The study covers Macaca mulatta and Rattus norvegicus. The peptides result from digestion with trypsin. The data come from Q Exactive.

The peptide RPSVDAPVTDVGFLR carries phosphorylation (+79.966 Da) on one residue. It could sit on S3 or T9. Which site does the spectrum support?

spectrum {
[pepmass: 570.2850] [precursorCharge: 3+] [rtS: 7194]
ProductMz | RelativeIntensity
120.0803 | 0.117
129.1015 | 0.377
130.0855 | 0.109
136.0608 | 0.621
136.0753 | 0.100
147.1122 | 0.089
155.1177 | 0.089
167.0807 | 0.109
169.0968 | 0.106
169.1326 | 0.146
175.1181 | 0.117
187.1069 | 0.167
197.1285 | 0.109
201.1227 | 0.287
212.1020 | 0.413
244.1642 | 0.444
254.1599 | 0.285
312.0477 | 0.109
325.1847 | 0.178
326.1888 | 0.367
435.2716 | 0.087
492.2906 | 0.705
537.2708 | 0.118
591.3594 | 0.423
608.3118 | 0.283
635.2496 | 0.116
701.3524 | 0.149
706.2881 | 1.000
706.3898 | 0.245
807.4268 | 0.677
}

The modification is assigned to S3: RPS(ph)VDAPVTDVGFLR. Putting the modification on S3 matches b5 at 635.2496, b6 at 706.2881 and y7 at 807.4268; putting it on T9 does not.

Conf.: 0.99
Peak identities: y1 +R 175.1181 | y3 +FL 435.2716 | y4 +G 492.2906 | y5 +V 591.3594 | y6 +D 706.3898 | y7 +T 807.4268 | b2 +RP 254.1599 | b5 +S(ph)VD 635.2496 | b6 +A 706.2881 | b5-98 537.2708 | b6-98 608.3118 | int. AP 169.0968 | int. PV-28 169.1326 | int. PV 197.1285 | int. VT 201.1227 | imm. F 120.0803